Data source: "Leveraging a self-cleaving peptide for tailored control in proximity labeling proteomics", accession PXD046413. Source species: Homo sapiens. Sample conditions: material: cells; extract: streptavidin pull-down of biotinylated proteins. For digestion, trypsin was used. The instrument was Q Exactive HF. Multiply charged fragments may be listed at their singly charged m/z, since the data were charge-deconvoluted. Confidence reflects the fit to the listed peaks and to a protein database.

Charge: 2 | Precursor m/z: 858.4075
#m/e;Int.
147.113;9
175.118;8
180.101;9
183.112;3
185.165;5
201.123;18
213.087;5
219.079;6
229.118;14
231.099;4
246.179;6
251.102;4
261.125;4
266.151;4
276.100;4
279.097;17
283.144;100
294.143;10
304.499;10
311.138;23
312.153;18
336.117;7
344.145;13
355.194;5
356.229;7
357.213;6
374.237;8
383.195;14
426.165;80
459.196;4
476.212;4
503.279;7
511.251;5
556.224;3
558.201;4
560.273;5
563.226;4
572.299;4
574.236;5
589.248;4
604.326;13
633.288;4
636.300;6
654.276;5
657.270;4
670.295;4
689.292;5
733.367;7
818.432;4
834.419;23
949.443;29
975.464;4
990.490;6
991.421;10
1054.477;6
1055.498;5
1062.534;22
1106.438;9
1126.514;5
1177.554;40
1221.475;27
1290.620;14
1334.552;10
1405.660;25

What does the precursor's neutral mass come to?
Applying (m/z − 1.00728) × 2 yields 1714.800 Da.

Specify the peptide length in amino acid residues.
The peptide has 14 residues.

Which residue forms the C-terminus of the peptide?
Residue: lysine (K).

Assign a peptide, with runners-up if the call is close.
FYDIDLDTETEQVK
Reliability: 0.99

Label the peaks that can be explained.
* 147.113 = y1
* 201.123 = int DI-CO
* 213.087 = int TE-H2O
* 229.118 = int DI
* 231.099 = int TE
* 246.179 = y2
* 251.102 = int YD-CO
* 279.097 = int YD
* 283.144 = a2
* 311.138 = b2
* 344.145 = int DID
* 356.229 = y3-H2O
* 357.213 = y3-NH3
* 374.237 = y3
* 426.165 = b3
* 503.279 = y4
* 604.326 = y5
* 654.276 = b5
* 733.367 = y6
* 834.419 = y7
* 949.443 = y8
* 1062.534 = y9
* 1177.554 = y10
* 1290.620 = y11
* 1405.660 = y12

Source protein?
Monofunctional C1-tetrahydrofolate synthase, mitochondrial (MTHFD1L, Q6UB35), residues 962 to 975.